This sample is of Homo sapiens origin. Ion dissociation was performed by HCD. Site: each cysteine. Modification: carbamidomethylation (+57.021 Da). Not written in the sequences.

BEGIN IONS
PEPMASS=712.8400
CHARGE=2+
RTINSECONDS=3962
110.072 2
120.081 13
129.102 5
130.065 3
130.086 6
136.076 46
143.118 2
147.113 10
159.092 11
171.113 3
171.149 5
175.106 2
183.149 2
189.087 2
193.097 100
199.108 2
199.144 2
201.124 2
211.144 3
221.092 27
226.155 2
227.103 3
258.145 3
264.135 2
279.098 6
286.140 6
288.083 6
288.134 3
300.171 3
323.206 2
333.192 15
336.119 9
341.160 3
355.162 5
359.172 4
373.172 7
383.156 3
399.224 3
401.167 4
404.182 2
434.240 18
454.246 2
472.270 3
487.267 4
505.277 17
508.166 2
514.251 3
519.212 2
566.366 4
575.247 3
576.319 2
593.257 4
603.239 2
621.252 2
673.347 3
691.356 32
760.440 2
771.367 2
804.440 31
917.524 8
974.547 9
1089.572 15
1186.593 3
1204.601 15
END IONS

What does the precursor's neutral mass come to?
Subtract 1.00728 from the m/z and multiply the result by 2: 1423.665 Da.

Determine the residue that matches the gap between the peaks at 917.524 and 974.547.
Subtraction gives 57.023, which matches the residue mass of glycine (G) (57.021).

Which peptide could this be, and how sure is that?
GYDN(deam)GIIWATWK (very likely, 90%)

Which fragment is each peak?
147.113 y1, 333.192 y2, 434.240 y3, 505.277 y4, 691.356 y5, 804.440 y6, 917.524 y7, 974.547 y8, 1089.572 y9, 1204.601 y10, 221.092 b2, 336.119 b3, 508.166 b5, 621.252 b6, 129.102 y1-H2O, 130.086 y1-NH3, 487.267 y4-H2O, 673.347 y5-H2O, 1186.593 y10-H2O, 603.239 b6-H2O, 193.097 a2, 593.257 a6, 143.118 internal GI-CO, 171.113 internal GI, 279.098 internal YD, 286.140 internal N(deam)GI, 288.083 internal DN(deam)G, 288.134 internal TW, 300.171 internal IW, 341.160 internal WAT-H2O, 359.172 internal WAT, 399.224 internal N(deam)GII, 401.167 internal DN(deam)GI, 136.076 imm(Y), 159.092 imm(W)